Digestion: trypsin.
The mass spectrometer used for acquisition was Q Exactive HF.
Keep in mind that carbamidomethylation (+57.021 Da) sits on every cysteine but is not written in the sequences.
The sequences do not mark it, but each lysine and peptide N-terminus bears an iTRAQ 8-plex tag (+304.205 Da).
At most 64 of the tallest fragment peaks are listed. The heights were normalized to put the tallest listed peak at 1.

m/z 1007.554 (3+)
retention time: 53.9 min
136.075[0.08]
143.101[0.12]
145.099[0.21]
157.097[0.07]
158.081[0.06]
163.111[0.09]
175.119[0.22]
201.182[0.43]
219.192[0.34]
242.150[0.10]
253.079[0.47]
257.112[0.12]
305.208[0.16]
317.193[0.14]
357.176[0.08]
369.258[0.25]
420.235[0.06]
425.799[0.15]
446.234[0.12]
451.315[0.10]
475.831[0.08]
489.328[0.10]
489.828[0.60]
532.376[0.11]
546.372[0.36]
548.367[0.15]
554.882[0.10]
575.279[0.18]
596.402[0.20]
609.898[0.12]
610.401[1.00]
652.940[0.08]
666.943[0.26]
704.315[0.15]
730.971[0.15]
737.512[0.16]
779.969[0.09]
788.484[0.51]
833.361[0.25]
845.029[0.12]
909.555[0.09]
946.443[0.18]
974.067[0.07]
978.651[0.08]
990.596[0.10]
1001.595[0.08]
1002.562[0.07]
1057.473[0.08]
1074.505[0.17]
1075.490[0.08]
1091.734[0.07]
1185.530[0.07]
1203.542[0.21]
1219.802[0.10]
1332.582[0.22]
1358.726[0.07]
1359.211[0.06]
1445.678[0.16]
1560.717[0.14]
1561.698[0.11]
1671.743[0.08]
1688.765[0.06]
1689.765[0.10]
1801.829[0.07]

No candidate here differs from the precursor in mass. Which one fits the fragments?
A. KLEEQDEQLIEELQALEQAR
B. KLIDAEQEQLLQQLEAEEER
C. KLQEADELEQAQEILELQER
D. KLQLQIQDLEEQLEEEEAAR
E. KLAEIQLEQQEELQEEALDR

Final answer: D, KLQLQIQDLEEQLEEEEAAR.

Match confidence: 0.99
Fragment ions: 610.401 [b5++], 489.828 [b3++], 788.484 [b8++], 546.372 [b4++], 666.943 [b6++], 833.361 [y7], 369.258 [b1++], 1332.582 [y11], 175.119 [y1], 1203.542 [y10], 946.443 [y8], 575.279 [y5], 1074.505 [y9], 737.512 [b1], 1445.678 [y12], 730.971 [b7++], 425.799 [b2++], 704.315 [y6], 317.193 [y3], 1560.717 [y13], 845.029 [b9++], 446.234 [y4], 242.150 [int LQ], 1689.765 [y14 isotope], 1219.802 [b5], 909.555 [b10++], 779.969 [b8-NH3++], 1057.473 [y9-NH3], 978.651 [b3], 1671.743 [y14-NH3], 357.176 [int IQD], 1091.734 [b4], 974.067 [b11++], 1185.530 [y10-H2O], 1801.829 [y15], 1688.765 [y14]